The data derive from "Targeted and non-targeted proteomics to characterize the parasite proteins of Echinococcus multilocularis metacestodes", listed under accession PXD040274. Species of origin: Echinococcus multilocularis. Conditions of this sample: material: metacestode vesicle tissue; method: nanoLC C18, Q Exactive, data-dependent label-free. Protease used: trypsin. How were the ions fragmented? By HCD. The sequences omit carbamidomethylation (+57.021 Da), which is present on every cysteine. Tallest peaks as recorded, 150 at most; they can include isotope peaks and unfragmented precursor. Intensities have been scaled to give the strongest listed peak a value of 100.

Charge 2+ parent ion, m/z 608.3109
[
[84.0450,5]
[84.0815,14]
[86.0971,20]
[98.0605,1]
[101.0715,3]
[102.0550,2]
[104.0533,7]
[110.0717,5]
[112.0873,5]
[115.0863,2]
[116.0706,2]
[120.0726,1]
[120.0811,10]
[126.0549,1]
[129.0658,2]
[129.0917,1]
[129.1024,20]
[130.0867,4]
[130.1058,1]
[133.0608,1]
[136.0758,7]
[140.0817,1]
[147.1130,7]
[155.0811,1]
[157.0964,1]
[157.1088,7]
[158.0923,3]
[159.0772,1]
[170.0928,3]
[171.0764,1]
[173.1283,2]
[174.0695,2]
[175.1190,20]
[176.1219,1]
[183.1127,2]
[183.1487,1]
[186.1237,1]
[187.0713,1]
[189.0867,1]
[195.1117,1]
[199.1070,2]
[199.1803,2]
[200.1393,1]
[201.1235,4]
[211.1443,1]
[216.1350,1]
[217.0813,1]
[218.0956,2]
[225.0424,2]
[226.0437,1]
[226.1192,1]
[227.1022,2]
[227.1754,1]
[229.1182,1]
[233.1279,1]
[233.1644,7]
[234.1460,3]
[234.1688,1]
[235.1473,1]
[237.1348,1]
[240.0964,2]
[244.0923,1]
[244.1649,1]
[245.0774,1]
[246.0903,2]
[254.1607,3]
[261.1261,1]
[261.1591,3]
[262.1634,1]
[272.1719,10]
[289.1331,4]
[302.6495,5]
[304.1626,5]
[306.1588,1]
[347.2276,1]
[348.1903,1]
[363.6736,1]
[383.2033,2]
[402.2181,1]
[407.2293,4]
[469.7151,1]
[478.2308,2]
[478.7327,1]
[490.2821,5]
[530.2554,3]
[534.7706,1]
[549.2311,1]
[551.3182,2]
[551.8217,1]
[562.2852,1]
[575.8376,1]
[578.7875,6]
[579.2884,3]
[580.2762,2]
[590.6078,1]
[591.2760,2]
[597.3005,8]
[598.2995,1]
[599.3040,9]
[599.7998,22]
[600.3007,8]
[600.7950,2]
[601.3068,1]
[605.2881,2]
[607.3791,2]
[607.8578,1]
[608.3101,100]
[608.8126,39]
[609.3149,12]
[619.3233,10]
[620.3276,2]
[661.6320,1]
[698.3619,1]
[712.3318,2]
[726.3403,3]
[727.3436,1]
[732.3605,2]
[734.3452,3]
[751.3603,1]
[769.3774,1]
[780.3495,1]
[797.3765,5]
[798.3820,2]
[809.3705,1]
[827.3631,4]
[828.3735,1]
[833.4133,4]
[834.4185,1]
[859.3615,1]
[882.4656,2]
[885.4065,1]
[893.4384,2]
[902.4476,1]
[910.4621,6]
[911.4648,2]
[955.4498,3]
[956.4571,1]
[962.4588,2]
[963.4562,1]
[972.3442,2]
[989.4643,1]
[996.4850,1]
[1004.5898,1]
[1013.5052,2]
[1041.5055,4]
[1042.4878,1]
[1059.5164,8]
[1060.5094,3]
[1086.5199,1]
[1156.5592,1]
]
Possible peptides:
  RPEVDEALMR, very strong, 99%
Mass error: -0.4 ppm
Bond coverage: 9 of 9
Species: Echinococcus multilocularis
Measured neutral mass: 1214.607 Da
Stretches of unproven order: none
Peak identities: 175.1190: y1 +R, 306.1588: y2 +M, 490.2821: y4 +AL, 619.3233: y5 +E, 734.3452: y6 +D, 833.4133: y7 +V, 962.4588: y8 +E, 1059.5164: y9 +P, 530.2554: y9^2+, 254.1607: b2 +RP, 383.2033: b3 +E, 597.3005: b5 +VD, 726.3403: b6 +E, 363.6736: b6^2+, 797.3765: b7 +A, 910.4621: b8 +L, 1041.5055: b9 +M, 157.1088: y1-H2O, 158.0923: y1-NH3, 289.1331: y2-NH3, 402.2181: y3-NH3, 1042.4878: y9-NH3, 237.1348: b2-NH3, 580.2762: b5-NH3, 780.3495: b7-NH3, 893.4384: b8-NH3, 769.3774: a7, 882.4656: a8, 1013.5052: a9, 599.3040: p-H2O^2+, 599.7998: p-NH3^2+, 608.3101: p^2+, 199.1070: internal PE-CO, 201.1235: internal EV-CO, 217.0813: internal DE-CO, 227.1022: internal PE, 229.1182: internal EV, 245.0774: internal DE, 84.0450: imm. E-H2O, 86.0971: imm. L/I, 102.0550: imm. E, 104.0533: imm. M, 112.0873: imm. R-NH3, 176.1219: y1 isotope, 598.2995: b5 isotope, 600.3007: p-NH3^2+ isotope, 608.8126: p^2+ isotope, 609.3149: p^2+ 2nd isotope, 620.3276: y5 isotope, 727.3436: b6 isotope, 798.3820: b7 isotope, 834.4185: y7 isotope, 911.4648: b8 isotope, 963.4562: y8 isotope